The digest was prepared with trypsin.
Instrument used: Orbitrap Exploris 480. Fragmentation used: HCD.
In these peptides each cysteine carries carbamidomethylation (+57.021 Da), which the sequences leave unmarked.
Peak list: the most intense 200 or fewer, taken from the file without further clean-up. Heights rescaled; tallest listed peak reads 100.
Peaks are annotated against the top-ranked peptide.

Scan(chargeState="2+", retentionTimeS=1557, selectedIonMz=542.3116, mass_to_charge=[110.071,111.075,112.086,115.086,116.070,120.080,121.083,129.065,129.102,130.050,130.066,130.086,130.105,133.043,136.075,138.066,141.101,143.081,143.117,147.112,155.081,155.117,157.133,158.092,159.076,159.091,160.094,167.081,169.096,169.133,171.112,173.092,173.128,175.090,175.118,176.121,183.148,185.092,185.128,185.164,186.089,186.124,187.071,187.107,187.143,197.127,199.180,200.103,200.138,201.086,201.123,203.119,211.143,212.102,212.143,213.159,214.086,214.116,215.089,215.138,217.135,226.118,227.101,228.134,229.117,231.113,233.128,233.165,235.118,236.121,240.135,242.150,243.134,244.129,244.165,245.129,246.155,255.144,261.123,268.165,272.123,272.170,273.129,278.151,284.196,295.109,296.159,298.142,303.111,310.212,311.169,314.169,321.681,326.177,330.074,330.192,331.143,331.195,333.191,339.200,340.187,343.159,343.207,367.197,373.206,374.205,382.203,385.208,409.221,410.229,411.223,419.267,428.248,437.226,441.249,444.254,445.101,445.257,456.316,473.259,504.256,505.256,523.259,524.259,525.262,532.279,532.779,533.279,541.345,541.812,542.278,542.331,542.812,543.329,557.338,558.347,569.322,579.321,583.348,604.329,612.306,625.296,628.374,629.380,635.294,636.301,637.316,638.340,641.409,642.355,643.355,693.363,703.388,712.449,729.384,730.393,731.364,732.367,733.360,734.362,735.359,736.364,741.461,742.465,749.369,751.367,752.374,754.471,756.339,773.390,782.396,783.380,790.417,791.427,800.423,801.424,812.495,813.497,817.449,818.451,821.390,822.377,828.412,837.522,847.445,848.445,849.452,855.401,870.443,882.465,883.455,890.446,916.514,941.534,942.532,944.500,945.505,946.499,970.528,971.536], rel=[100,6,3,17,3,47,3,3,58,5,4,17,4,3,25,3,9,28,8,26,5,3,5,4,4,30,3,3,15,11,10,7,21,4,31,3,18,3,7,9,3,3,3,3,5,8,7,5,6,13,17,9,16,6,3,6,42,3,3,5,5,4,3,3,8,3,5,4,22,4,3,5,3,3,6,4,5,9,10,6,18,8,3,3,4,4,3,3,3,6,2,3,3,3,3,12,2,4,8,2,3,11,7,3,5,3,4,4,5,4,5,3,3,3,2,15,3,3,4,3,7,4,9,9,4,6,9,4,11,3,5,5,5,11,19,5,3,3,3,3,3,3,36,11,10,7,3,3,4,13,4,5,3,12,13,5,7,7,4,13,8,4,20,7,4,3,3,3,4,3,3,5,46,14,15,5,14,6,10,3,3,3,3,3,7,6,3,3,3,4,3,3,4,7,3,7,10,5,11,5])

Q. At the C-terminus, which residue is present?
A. That is arginine (R).

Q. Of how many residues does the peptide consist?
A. Residues: 11.

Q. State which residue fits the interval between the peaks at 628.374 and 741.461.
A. Taking the difference yields 113.087, in agreement with leucine or isoleucine (L/I), residue mass 113.084.

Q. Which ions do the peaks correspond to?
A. [(175.118, "y1 +R"), (272.170, "y2 +P"), (343.207, "y3 +A"), (444.254, "y4 +T"), (557.338, "y5 +L"), (628.374, "y6 +A"), (741.461, "y7 +L"), (812.495, "y8 +A"), (941.534, "y9 +E"), (143.081, "b2 +AA"), (272.123, "b3 +E"), (343.159, "b4 +A"), (158.092, "y1-NH3"), (255.144, "y2-NH3"), (115.086, "a2"), (244.129, "a3"), (296.159, "int. EAL-H2O"), (314.169, "int. EAL"), (385.208, "int. AEAL"), (112.086, "imm R-NH3"), (176.121, "y1 M+1"), (273.129, "b3 M+1"), (445.257, "y4 M+1"), (558.347, "y5 M+1"), (629.380, "y6 M+1"), (742.465, "y7 M+1"), (813.497, "y8 M+1"), (942.532, "y9 M+1")]

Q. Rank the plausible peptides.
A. {"AAEALALTAPR": "almost certain"}
Probable co-eluting peptide: HPLVMGNWK, charge 2, m/z 541.28; its peaks: y1 147.112, b2 235.118, y2 333.191, y4 504.256, y5 635.294, y6 734.362, b7 749.369, y7 847.445, y8 944.500